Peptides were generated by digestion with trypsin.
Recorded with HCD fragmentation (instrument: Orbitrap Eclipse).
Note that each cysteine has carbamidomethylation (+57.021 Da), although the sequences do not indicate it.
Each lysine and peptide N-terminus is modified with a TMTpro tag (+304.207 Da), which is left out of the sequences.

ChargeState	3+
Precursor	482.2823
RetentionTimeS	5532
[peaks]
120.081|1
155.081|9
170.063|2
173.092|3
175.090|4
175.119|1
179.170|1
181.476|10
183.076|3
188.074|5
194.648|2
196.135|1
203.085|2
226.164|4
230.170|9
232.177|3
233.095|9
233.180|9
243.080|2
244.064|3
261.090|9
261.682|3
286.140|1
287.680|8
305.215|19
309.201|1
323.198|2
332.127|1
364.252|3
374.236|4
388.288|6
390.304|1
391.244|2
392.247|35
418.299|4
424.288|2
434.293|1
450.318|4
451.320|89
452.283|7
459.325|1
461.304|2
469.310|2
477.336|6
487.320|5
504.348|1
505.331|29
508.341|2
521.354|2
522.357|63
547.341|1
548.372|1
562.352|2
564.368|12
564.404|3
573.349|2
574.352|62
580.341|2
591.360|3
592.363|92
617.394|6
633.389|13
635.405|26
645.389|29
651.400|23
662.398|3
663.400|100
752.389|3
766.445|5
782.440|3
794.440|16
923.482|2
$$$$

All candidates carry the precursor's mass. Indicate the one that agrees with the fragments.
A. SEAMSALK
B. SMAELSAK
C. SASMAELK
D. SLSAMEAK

SLSAMEAK, choice D. Series b and y, matched ions: 4 for A, 6 for B, 5 for C and 12 for D.

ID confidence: high
Ions assigned:
- 451.320: y(1)
- 226.164: y(1) 2+
- 522.357: y(2)
- 261.682: y(2) 2+
- 651.400: y(3)
- 782.440: y(4)
- 392.247: b(1)
- 505.331: b(2)
- 592.363: b(3)
- 663.400: b(4)
- 794.440: b(5)
- 923.482: b(6)
- 434.293: y(1)-NH3
- 504.348: y(2)-H2O
- 633.389: y(3)-H2O
- 487.320: b(2)-H2O
- 574.352: b(3)-H2O
- 645.389: b(4)-H2O
- 364.252: a(1)
- 477.336: a(2)
- 564.368: a(3)
- 635.405: a(4)
- 766.445: a(5)
- 175.090: AM-CO internal
- 203.085: AM internal
- 233.095: ME-CO internal
- 243.080: ME-H2O internal
- 261.090: ME internal
- 332.127: AME internal
- 305.215: whole tag